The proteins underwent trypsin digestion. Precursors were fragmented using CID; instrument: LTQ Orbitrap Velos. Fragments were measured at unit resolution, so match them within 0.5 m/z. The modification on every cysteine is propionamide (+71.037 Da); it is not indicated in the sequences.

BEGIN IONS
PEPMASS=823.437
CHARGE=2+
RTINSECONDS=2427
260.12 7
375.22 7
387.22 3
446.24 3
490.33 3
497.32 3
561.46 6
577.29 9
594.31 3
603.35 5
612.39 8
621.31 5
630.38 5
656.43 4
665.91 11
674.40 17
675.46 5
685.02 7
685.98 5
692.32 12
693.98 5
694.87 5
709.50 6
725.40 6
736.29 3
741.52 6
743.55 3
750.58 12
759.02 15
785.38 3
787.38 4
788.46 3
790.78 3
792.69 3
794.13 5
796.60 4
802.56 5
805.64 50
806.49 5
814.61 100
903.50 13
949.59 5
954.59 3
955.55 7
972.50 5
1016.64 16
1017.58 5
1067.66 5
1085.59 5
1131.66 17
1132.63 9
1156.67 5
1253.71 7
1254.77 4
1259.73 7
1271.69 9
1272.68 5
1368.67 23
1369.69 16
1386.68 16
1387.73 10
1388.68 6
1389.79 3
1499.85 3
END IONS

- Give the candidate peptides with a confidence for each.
  EKEKDLTQLADDIK
Certainty: 0.99
Other candidates: none

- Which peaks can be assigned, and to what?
  814.61 [precursor-H2O++]; 1368.67 [b12-H2O+]; 1131.66 [y10+]; 674.40 [y6+]; 1016.64 [y9+]; 1386.68 [b12+]; 759.02 [y13++]; 903.50 [y8+]; 1387.73 [b12+ isotope]; 1271.69 [b11+]; 1132.63 [y10+ isotope]; 612.39 [b5-H2O+]; 955.55 [b8-NH3+]; 1259.73 [y11+]; 1253.71 [b11-H2O+]; 375.22 [y3+]; 260.12 [y2+]; 561.46 [y5+]; 725.40 [b6-H2O+]; 1017.58 [y9+ isotope]; 675.46 [y6+ isotope]; 1067.66 [b9-H2O+]; 802.56 [y7+]; 694.87 [y12++]; 1085.59 [b9+]; 630.38 [b5+]; 1156.67 [b10+]; 972.50 [b8+]; 1272.68 [b11+ isotope]; 656.43 [y6-H2O+]; 954.59 [b8-H2O+]; 497.32 [b4-H2O+]; 387.22 [b3+]; 785.38 [y7-NH3+]; 490.33 [y4+]; 743.55 [b6+]